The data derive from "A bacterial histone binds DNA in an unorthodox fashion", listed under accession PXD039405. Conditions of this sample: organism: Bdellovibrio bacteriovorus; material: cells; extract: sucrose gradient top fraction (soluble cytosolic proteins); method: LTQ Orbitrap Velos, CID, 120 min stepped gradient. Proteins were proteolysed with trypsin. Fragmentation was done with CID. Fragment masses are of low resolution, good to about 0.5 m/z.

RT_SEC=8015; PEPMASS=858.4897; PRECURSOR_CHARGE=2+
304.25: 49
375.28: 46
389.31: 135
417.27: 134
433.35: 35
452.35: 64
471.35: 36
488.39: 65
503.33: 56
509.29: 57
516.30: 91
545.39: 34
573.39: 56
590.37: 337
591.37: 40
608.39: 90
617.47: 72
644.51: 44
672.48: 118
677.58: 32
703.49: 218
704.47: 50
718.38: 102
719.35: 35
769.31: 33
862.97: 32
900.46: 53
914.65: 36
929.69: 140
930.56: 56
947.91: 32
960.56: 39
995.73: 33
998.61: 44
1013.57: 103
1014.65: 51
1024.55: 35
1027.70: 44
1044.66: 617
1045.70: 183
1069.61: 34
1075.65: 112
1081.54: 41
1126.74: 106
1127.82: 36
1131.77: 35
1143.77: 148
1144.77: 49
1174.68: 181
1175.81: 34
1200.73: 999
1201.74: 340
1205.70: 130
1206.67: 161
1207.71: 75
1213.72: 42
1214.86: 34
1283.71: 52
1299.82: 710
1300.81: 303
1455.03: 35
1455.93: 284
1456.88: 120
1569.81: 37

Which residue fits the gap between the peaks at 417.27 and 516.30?
The observed gap, 99.03, agrees with the residue mass of valine (V), 99.07.

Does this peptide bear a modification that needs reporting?
Yes. Mods: oxidation on M2.

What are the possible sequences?
LM[Oxidation]GVVGVDLLLSQLDK
Confidence: very high

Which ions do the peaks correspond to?
* 375.28 = y3
* 389.31 = a4
* 417.27 = b4
* 488.39 = a5
* 503.33 = y4
* 516.30 = b5
* 545.39 = a6
* 590.37 = y5
* 591.37 = y5 M+1
* 644.51 = a7
* 672.48 = b7
* 703.49 = y6
* 704.47 = y6 M+1
* 900.46 = b9
* 929.69 = y8
* 930.56 = y8 M+1
* 995.73 = b10-H2O
* 1013.57 = b10
* 1014.65 = b10 M+1
* 1027.70 = y9-NH3
* 1044.66 = y9
* 1045.70 = y9 M+1
* 1126.74 = b11
* 1127.82 = b11 M+1
* 1143.77 = y10
* 1144.77 = y10 M+1
* 1200.73 = y11
* 1201.74 = y11 M+1
* 1213.72 = b12
* 1214.86 = b12 M+1
* 1299.82 = y12
* 1300.81 = y12 M+1
* 1455.03 = b14
* 1455.93 = y14
* 1456.88 = y14 M+1
* 1569.81 = b15

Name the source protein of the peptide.
MCP methyl chemotaxis protein (mcp, Q6MKA4, Bdellovibrio bacteriovorus), residues 199 to 214.

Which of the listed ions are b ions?
b4, b5, b7, b9, b10, b11, b12, b14 and b15.